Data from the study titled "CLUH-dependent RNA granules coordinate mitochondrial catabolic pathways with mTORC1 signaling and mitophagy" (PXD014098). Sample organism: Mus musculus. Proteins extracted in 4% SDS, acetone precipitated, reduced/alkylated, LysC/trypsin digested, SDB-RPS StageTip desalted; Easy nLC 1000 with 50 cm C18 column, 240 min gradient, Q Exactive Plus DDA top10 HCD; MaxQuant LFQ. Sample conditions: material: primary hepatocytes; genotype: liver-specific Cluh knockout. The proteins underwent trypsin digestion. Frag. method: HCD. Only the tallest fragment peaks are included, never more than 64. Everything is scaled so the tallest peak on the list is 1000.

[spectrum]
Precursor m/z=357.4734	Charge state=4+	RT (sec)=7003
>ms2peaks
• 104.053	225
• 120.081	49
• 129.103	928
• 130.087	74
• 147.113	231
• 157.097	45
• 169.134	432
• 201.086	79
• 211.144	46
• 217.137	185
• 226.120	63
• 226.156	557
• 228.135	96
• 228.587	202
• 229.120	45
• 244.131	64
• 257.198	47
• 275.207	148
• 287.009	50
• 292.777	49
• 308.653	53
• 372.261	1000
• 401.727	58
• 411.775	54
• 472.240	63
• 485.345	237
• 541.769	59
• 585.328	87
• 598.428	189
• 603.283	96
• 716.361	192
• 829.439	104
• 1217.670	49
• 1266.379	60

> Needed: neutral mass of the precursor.
It is 1425.864 Da, since (m/z − 1.00728) × 4 gives that value.

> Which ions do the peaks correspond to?
- y1+, 147.113
- y2+, 275.207
- y3+, 372.261
- y4+, 485.345
- y5+, 598.428
- b6+, 716.361
- y1-H2O+, 129.103
- y1-NH3+, 130.087
- y2-H2O+, 257.198
- y7-H2O++, 411.775
- a2+, 217.137
- int LP, 211.144
- int PK, 226.156
- int VE, 229.120
- int DK, 244.131
- int DKVE, 472.240
- Imm-M, 104.053

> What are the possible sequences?
LMDKVELLLPKK (confidence 0.99)

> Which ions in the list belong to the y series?
y1, y2, y3, y4 and y5.